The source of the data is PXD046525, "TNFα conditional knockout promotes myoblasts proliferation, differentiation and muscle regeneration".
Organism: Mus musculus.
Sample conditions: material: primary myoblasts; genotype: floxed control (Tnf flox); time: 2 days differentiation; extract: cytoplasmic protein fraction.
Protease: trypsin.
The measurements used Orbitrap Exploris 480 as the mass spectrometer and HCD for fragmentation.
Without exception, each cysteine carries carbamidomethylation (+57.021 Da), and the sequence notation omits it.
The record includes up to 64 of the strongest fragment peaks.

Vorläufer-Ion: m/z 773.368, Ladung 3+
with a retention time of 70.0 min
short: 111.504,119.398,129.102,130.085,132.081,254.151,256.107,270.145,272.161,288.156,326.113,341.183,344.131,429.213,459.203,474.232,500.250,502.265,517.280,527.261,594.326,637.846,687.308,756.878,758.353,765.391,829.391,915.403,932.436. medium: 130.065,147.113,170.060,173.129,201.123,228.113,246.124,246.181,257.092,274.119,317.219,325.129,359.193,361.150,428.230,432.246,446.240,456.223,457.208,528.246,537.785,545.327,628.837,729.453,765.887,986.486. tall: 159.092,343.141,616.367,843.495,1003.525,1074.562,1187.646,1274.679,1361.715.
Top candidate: DQEQLQAWESEGLSQISQNK
Assignment confidence: 55%
Other candidates: none of these 45%
Precursor neutral mass: 2317.082 Da
Assigned peaks: [(147.113, "y1 +K"), (359.193, "y6²⁺"), (129.102, "y1-H2O"), (130.085, "y1-NH3"), (159.092, "Imm-W")]